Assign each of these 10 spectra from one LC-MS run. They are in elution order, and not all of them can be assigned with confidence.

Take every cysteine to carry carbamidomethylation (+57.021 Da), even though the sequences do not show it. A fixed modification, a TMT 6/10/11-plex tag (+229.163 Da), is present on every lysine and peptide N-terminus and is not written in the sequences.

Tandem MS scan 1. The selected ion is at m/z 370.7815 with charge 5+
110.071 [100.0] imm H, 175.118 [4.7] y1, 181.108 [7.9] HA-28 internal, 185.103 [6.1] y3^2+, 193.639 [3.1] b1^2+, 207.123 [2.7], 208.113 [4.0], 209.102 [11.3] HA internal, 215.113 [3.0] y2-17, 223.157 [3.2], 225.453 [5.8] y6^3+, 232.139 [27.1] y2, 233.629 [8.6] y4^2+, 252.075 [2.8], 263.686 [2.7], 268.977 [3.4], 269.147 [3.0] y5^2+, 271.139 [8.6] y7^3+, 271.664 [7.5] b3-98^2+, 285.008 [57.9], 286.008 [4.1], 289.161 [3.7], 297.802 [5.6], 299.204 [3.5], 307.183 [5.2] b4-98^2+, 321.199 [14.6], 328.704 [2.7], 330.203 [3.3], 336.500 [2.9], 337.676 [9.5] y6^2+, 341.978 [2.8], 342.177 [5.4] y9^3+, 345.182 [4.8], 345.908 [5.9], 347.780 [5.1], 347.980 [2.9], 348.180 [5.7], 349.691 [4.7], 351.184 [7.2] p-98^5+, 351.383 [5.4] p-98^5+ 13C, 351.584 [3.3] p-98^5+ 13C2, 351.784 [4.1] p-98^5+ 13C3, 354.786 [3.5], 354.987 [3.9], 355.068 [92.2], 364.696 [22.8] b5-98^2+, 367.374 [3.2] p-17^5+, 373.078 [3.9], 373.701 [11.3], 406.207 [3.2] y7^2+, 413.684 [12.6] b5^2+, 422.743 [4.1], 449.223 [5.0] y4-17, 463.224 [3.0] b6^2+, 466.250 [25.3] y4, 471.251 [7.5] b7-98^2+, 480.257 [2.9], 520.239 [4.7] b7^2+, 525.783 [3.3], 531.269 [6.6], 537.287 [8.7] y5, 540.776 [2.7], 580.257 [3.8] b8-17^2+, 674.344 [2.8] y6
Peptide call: RSS(ph)ADVNHHAPHGR - uncertain, 50%; else RS(ph)SADVNHHAPHGR - uncertain, 45%
Protein's organism: Danio rerio

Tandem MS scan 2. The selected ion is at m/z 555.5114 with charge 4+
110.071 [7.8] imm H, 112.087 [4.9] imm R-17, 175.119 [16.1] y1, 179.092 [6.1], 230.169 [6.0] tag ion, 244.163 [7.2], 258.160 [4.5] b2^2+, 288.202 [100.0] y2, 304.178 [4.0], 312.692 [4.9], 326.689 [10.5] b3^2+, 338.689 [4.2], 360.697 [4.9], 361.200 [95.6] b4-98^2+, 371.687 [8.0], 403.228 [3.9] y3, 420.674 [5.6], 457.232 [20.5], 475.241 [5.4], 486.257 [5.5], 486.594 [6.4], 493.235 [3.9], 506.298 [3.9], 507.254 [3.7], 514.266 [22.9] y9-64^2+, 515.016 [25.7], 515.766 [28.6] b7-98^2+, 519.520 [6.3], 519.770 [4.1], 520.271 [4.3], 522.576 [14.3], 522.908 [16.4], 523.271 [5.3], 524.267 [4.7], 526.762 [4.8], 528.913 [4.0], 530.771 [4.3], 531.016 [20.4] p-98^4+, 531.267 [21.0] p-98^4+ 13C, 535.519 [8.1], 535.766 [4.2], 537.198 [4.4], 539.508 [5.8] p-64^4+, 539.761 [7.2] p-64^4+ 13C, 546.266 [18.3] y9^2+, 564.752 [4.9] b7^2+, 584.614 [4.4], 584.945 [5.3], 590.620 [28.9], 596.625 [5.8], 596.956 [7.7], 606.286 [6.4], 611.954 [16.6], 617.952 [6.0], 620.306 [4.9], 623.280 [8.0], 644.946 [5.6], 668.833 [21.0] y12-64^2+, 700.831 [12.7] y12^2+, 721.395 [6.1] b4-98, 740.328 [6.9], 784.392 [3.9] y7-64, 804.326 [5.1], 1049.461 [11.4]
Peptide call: REHS(ph)PPDSRPNM(ox)SDLR - probable, 90%
Modified residues: phosphorylation on S4 and oxidation on M12
Theoretical neutral mass: 2218.0153 Da
Protein's organism: Danio rerio

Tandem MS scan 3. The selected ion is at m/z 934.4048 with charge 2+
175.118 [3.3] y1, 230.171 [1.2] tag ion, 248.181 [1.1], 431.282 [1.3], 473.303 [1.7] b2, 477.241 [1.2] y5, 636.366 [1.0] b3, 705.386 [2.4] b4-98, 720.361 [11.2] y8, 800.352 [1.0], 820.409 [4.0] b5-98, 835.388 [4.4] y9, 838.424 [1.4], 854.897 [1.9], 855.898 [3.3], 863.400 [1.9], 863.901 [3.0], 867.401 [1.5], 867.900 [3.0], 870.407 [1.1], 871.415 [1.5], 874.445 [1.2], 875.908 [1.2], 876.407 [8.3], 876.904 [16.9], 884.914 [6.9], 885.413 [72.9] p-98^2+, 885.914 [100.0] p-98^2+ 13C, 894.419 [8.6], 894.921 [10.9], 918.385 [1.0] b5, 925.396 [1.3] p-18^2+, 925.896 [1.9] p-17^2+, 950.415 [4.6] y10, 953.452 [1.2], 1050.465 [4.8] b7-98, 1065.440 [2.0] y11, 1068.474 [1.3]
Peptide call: SRYS(ph)DDDAATGGTSR - secure, 98%
Modified residues: phosphorylation on S4
Theoretical neutral mass: 1866.7948 Da
Protein's organism: Danio rerio

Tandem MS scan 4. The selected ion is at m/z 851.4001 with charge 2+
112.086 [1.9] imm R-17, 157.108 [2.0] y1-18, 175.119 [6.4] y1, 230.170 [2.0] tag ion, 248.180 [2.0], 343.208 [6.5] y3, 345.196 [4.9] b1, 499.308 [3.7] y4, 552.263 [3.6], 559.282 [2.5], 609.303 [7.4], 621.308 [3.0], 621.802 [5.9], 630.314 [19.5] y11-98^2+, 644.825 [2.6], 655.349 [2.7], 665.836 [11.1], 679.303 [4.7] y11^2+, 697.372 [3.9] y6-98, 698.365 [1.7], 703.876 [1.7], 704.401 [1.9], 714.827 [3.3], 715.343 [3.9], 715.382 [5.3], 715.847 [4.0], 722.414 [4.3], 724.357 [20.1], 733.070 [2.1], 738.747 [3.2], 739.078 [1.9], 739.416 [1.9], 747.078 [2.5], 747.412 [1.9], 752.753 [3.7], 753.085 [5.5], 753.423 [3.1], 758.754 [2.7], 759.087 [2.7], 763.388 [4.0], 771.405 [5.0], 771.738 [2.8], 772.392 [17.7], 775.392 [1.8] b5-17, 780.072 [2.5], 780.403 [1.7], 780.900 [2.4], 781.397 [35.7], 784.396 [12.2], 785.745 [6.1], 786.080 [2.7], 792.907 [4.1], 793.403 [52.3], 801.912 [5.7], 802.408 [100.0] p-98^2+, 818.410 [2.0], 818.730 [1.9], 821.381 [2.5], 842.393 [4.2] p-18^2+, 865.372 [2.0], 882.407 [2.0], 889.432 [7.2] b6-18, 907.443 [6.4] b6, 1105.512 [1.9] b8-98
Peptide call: DGRFSDS(ph)ERPAR - uncertain, 55%; else DGRFS(ph)DSERPAR - outside chance, 35%
Protein's organism: Danio rerio

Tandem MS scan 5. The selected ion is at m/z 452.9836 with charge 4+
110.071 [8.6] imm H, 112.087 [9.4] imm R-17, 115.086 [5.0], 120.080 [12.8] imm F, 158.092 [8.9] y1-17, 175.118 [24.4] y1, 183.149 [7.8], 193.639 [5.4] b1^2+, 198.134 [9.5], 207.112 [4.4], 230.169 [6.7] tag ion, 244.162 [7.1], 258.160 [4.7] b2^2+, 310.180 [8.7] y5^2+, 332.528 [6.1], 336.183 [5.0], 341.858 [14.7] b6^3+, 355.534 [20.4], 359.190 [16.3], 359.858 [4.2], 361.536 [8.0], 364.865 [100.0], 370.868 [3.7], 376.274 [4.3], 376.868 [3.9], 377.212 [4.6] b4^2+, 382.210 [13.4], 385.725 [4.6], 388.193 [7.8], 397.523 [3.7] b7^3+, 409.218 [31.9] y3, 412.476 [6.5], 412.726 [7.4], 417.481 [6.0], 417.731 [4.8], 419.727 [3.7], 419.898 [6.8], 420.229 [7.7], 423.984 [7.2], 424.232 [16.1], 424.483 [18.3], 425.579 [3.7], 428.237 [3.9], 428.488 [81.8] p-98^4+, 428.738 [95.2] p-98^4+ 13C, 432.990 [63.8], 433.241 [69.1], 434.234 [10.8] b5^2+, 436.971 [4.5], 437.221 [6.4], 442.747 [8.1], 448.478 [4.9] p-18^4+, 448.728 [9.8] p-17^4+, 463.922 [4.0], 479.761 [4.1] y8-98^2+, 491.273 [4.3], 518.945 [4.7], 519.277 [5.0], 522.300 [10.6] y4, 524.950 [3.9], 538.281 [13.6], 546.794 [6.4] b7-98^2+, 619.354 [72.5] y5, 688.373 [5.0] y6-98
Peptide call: RETHNRS(ph)PISFR - secure, 99%
Modified residues: phosphorylation on S7
Theoretical neutral mass: 1807.9046 Da
Protein's organism: Danio rerio

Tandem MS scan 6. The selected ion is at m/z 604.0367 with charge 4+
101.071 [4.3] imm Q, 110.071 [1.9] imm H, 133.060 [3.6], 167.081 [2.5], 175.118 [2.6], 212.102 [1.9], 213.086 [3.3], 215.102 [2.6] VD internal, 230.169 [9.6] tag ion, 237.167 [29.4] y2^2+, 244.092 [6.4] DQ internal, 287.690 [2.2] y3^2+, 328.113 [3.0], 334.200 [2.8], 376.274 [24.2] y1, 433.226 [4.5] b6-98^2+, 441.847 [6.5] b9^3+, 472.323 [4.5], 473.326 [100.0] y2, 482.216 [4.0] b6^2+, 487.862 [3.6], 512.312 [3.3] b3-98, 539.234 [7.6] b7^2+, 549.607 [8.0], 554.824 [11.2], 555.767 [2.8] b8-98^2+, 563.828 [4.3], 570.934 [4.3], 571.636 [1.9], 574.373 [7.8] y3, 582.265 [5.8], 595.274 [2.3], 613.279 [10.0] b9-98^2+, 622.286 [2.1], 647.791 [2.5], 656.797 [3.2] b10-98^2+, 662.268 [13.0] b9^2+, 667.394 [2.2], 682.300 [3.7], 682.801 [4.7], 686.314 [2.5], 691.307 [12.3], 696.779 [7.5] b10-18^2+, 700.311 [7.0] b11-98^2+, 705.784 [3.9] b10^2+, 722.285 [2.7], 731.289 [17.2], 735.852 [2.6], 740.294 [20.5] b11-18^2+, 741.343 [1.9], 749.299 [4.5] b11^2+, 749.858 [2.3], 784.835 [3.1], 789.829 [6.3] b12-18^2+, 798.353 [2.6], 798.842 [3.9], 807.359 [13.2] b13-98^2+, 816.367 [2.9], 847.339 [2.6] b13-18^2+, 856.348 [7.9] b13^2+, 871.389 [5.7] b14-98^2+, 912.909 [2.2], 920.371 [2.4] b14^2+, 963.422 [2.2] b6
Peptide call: GRS(ph)HTDNMDSSVDQTPK - uncertain, 60%; else GRSHT(ph)DNMDSSVDQTPK - uncertain, 40%
Protein's organism: Danio rerio

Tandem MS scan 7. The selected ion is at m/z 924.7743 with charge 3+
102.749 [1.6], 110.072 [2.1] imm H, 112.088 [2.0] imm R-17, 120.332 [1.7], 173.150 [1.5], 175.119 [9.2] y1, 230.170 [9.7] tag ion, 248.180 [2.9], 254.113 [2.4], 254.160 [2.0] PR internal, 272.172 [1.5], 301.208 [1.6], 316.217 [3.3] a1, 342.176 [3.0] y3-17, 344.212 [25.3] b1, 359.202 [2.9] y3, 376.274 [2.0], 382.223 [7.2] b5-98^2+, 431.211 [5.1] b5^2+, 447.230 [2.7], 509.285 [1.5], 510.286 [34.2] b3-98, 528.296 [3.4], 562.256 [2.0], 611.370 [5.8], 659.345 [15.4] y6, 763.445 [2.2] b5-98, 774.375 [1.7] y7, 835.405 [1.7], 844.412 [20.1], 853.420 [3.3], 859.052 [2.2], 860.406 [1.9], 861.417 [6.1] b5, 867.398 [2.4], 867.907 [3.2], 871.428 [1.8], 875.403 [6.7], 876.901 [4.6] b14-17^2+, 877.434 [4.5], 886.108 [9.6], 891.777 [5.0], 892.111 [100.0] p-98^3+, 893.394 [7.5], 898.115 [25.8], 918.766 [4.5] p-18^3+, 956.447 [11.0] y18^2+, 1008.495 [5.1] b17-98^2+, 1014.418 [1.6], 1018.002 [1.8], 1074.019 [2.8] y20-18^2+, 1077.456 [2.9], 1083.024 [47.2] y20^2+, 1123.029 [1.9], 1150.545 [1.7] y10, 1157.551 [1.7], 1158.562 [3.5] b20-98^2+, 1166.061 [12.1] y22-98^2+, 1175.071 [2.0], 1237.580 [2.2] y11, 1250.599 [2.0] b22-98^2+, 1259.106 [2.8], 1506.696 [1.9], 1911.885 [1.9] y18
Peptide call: NPS(ph)PRPPGTHGQSFQTDSVNPSR - probable, 90%
Modified residues: phosphorylation on S3
Theoretical neutral mass: 2771.2980 Da
Protein's organism: Danio rerio

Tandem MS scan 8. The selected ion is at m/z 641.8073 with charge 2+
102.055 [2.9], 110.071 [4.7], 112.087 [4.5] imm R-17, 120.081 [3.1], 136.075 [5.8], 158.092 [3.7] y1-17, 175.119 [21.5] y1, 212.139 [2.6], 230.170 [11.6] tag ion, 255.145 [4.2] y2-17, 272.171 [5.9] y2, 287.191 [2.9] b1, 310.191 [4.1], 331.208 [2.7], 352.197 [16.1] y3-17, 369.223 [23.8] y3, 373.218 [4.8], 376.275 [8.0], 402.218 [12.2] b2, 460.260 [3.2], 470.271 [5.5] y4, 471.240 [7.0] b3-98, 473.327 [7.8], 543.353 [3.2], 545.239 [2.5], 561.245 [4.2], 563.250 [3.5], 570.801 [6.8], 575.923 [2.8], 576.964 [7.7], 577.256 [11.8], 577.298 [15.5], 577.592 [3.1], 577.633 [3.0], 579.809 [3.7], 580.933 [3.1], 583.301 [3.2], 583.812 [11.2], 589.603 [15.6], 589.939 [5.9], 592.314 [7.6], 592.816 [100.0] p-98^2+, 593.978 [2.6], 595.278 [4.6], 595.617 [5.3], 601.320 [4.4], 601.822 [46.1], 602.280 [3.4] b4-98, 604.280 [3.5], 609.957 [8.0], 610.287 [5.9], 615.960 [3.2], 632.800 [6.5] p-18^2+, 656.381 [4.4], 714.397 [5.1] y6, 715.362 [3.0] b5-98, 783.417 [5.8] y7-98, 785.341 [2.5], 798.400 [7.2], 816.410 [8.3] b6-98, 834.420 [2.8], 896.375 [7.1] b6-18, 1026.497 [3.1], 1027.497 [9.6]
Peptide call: GDS(ph)MLTPPR - secure, 99%
Modified residues: phosphorylation on S3
Theoretical neutral mass: 1281.5991 Da
Protein's organism: Danio rerio

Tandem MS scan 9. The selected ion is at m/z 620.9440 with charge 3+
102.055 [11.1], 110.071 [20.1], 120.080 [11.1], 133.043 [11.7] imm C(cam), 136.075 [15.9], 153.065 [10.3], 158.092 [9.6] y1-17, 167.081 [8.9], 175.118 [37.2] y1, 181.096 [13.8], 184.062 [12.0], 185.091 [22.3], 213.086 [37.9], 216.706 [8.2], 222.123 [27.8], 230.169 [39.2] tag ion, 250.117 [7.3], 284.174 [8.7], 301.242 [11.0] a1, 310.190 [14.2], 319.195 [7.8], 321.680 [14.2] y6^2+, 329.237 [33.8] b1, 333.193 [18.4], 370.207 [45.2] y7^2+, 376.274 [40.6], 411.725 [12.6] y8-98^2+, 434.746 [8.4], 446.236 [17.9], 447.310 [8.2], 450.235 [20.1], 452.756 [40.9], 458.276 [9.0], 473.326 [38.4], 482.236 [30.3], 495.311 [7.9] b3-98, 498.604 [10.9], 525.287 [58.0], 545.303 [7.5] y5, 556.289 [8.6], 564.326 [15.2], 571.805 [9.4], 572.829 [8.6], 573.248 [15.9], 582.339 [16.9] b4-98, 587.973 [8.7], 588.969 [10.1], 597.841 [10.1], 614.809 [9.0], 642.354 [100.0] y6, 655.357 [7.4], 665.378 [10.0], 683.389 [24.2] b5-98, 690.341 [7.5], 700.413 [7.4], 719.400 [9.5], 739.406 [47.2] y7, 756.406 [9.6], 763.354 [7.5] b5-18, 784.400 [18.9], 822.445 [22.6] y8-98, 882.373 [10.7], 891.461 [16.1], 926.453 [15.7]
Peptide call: VPS(ph)STCT(ph)PPSSPVR - favoured, 70%; else VPSS(ph)TCT(ph)PPSSPVR - outside chance, 25%
Protein's organism: Danio rerio

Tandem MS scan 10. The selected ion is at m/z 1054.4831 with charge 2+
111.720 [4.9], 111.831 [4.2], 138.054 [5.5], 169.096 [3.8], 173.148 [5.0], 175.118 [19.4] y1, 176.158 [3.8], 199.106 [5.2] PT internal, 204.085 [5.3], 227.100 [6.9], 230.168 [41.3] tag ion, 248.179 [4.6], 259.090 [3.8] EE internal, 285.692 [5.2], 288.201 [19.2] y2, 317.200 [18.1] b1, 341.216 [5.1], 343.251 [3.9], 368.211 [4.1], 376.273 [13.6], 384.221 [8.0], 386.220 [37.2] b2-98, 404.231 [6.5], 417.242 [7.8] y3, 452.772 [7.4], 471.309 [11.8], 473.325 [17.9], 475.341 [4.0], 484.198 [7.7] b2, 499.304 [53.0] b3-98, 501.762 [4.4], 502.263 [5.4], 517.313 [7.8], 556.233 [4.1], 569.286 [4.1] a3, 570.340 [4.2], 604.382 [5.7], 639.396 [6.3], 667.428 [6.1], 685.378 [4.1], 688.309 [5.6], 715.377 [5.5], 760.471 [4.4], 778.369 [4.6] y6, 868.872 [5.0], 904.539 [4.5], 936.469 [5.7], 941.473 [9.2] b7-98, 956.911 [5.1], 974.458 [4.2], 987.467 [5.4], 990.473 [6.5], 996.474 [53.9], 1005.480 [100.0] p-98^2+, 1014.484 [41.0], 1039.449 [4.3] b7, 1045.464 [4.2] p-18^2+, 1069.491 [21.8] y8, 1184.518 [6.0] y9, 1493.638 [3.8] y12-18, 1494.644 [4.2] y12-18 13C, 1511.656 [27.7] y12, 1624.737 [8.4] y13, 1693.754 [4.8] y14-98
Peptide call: SS(ph)LPTEDQYTMEELR - probable, 90%
Modified residues: phosphorylation on S2
Theoretical neutral mass: 2106.9384 Da
Protein's organism: Danio rerio

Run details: Organism(s): Danio rerio. The study asks how loss of the fatty acid elongase elovl6 rewires lipid and glucose metabolism in zebrafish liver. Livers of wild-type and elovl6 knockout fish (three fish pooled per sample, three samples per genotype) were analysed by transcriptomics, TMT proteomics and TMT phosphoproteomics. These runs are high-pH fractions of one TMT-labelled, phosphopeptide-enriched pool holding both genotypes. Liver lysis in 8 M urea, trypsin digestion, TMT labelling and pooling, high-pH reverse-phase fractionation into 6 fractions, IMAC phosphopeptide enrichment; nanoLC (EASY-nLC 1000) Q Exactive Plus DDA, HCD. Conditions of this sample: material: liver; extract: IMAC phosphopeptide enrichment; tmt mix: wild type and elovl6 knockout livers. Protease: trypsin. Setup: Q Exactive Plus, HCD.